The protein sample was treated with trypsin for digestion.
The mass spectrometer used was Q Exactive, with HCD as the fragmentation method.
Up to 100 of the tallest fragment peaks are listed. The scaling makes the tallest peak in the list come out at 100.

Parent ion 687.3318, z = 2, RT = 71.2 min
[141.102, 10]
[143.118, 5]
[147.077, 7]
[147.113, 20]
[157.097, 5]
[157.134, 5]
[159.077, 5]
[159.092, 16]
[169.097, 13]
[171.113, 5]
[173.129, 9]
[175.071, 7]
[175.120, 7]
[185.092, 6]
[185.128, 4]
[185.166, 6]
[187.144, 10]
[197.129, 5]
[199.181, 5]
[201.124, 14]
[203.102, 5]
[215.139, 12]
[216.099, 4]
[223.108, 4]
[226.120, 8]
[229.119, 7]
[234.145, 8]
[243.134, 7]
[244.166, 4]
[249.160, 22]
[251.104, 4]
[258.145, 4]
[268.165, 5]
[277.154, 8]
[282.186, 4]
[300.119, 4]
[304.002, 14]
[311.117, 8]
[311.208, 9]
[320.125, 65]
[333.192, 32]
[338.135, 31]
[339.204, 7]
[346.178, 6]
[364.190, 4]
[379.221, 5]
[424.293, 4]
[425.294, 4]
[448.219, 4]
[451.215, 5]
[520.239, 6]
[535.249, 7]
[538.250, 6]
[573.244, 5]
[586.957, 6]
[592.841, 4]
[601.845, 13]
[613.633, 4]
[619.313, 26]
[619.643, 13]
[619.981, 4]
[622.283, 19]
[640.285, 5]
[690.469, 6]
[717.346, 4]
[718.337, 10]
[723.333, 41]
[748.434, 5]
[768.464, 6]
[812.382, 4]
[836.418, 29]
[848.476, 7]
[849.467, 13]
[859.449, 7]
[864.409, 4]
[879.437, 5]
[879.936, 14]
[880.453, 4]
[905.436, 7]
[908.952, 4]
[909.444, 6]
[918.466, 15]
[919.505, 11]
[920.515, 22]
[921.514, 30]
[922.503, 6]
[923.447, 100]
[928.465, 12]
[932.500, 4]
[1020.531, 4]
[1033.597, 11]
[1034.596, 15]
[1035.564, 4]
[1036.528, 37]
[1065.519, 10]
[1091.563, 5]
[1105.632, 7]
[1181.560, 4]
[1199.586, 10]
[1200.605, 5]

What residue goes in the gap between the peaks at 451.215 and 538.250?
Gap of 87.035 observed, consistent with residue mass 87.032 for serine (S).

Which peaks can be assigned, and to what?
y1 147.11, y2 333.19, y3 448.22, y4 535.25, y5 622.28, y6 723.33, y7 836.42, y8 923.45, y9 1036.53, y10 1199.59, b2 175.07, b3 338.14, b4 451.22, b5 538.25, y8-H2O 905.44, b3-H2O 320.13, b5-H2O 520.24, a2 147.08, internal LS-CO 173.13, internal LT-CO 187.14, internal LT-H2O 197.13, internal LS 201.12, internal LT 215.14, internal SY-CO 223.11, internal YL-CO 249.16, internal SY 251.10, internal YL 277.15, internal SYL-H2O 346.18, internal SYL 364.19, immonium W 159.09

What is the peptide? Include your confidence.
SSYLSLTSSDWK, probability 0.99

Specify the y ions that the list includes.
y1, y2, y3, y4, y5, y6, y7, y8, y9 and y10.

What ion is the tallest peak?
Peak m/z 923.447 -> y8: the last 8 residues (SLTSSDWK), charge 1+.

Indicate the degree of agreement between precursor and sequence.
The error is -1.5 ppm, given a calculated m/z of 687.3328.